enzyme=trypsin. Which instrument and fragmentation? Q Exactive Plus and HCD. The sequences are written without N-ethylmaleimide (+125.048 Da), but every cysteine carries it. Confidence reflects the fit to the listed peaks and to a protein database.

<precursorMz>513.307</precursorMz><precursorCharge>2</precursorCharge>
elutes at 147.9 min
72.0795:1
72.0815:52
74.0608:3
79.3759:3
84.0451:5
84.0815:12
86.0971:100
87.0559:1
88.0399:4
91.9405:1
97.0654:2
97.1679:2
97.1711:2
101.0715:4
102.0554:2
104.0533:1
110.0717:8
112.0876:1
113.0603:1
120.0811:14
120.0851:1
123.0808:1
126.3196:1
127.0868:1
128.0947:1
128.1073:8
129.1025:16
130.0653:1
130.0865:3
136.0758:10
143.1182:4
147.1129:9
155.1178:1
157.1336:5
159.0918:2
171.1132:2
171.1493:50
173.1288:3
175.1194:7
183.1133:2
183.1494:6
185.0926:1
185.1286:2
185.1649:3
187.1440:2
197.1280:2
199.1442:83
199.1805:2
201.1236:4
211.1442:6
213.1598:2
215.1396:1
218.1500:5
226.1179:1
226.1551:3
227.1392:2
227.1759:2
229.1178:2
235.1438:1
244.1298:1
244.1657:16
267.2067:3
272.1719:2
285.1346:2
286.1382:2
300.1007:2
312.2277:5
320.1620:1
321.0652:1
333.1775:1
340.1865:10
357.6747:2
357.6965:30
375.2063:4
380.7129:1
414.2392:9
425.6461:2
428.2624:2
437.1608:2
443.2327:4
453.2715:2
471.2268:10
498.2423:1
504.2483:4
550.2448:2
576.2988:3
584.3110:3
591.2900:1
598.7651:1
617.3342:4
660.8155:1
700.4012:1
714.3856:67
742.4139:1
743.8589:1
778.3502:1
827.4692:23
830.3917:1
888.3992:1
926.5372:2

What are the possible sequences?
VVIPLEMPK
Match confidence: 99%

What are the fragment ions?
147.1129 = y1+ | 244.1657 = y2+ | 375.2063 = y3+ | 504.2483 = y4+ | 617.3342 = y5+ | 714.3856 = y6+ | 357.6965 = y6++ | 827.4692 = y7+ | 414.2392 = y7++ | 926.5372 = y8+ | 199.1442 = b2+ | 312.2277 = b3+ | 129.1025 = y1-H2O+ | 130.0865 = y1-NH3+ | 226.1551 = y2-H2O+ | 227.1392 = y2-NH3+ | 171.1493 = a2+ | 183.1494 = IP-CO internal | 185.1649 = VI-CO internal | 211.1442 = IP internal | 213.1598 = VI internal | 340.1865 = PLE internal | 453.2715 = IPLE internal | 471.2268 = PLEM internal | 72.0815 = imm V | 84.0451 = imm E-H2O | 84.0815 = imm K-NH3 | 86.0971 = imm L/I | 102.0554 = imm E | 104.0533 = imm M
Apparently also in the isolation window: CHALLDAIDKDAK/3 at m/z 513.26, with 218.1500 = y2+ | 333.1775 = y3+ | 437.1608 = b3+ | 550.2448 = b4+ | 576.2988 = y5+ | 778.3502 = b6+